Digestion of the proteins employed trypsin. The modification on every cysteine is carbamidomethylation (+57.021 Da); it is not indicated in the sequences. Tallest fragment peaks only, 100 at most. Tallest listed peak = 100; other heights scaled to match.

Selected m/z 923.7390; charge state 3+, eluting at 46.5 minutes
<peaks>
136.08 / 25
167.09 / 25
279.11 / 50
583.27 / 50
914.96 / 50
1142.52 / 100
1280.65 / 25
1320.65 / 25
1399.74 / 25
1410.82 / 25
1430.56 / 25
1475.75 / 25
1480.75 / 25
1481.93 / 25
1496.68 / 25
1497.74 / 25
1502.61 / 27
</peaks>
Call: (pyro)-QGGFLPGGGSLHSAM(ox)TPHGPDADCFEK - 60%
Measured neutral mass: 2768.195 Da
Marked peaks: 583.27 [b6]; 1142.52 [y22²⁺]; 1497.74 [b16]; 1502.61 [y13-H2O]